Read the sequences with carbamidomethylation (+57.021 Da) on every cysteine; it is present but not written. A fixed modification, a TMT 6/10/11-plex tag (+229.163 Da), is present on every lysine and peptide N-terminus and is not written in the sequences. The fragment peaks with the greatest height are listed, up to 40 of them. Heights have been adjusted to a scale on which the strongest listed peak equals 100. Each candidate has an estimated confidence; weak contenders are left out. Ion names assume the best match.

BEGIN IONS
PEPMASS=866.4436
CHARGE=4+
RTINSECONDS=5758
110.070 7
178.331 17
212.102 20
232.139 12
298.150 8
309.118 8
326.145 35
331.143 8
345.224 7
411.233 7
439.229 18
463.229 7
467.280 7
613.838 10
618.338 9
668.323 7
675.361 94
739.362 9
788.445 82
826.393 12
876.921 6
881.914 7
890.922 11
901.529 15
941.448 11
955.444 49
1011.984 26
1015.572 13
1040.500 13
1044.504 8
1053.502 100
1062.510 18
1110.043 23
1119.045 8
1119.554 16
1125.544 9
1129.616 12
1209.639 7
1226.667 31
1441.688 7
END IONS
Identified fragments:
ion	m/z
y2+ +GR	232.139
y3+ +I	345.224
y5+ +CI	618.338
y6+ +G	675.361
y7+ +I	788.445
y8+ +L	901.529
y9+ +N	1015.572
y10+ +N	1129.616
y11+ +P	1226.667
y11++	613.838
b3+ +GYW(diox)	668.323
b4+ +A	739.362
b5+ +S	826.393
b8+ +LDA	1125.544
b11+ +STQ	1441.688
b14++ +TTH	890.922
b15++ +E	955.444
b16++ +L	1011.984
b17++ +T	1062.510
b18++ +I	1119.045
y11-NH3+	1209.639
b14-H2O++	881.914
b17-H2O++	1053.502
b18-H2O++	1110.043
int PN	212.102
int PNN	326.145
int IGC	331.143
int IPNN	439.229
immonium H	110.070
b18++ M+1	1119.554
Peptide: GYW(diox)ASLDASTQTTHELTIPNNLIGCIIGR
Est. probability: 85%
Alternative assignments: none of these 15%
Mods: dioxidation on W3; Formula: C148[13C]4H241N40[15N]O49S; Calculated mass: 3461.7452 Da; Mass error: +0.0 ppm; Source protein: Poly(rC)-binding protein 1 (PCBP1, Q15365); Precursor neutral mass: 3461.745 Da; Residues the ladder does not order: G1-W3, L6-A8, S9-Q11, T12-H14, C25-I26, G28-R29

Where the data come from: Sample origin: Homo sapiens. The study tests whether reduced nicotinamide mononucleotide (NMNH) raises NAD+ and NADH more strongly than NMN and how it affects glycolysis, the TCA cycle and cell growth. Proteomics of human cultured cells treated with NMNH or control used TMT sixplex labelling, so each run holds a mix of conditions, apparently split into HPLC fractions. Sample conditions: material: cultured cells. Proteins were cut into peptides with trypsin. Fragmentation by HCD; spectra measured on Orbitrap Fusion Lumos.